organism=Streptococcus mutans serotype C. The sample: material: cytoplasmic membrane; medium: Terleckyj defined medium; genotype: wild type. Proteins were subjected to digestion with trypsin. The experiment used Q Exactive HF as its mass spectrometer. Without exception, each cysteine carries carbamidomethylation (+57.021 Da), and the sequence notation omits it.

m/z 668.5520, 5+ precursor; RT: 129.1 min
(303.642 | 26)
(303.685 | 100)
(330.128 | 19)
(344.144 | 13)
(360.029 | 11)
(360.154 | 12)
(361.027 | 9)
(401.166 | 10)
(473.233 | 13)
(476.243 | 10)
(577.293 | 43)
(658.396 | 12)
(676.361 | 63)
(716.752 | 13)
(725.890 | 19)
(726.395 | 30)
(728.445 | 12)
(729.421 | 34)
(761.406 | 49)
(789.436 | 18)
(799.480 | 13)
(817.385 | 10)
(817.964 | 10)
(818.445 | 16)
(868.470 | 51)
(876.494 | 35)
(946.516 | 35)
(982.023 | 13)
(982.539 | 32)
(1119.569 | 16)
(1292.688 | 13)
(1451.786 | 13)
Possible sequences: {"SNTGIYAQVIDDVAGVTLASASTLDKEVSKGTK": "strong, 90%"}
Molecular formula: C143H240N38O53
Monoisotopic mass: 3337.7253 Da
Precursor mass error: -0.5 ppm
Matched intensity: 38%
Backbone bonds with an ion: 10 of 32
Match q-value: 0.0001
Taxon: Streptococcus mutans
Observed mass: 3337.724 Da
Peak annotations: 868.47 is y17++ | 761.41 is y15++ | 946.52 is y19++ | 726.40 is y22+++ | 725.89 is y14++ | 330.13 is int(DDV) | 344.14 is int(IDD) | 1292.69 is y12 | 473.23 is b5 | 982.02 is y20++ | 360.15 is b4 | 401.17 is int(DDVA) | 817.96 is y16++ | 817.39 is b8-H2O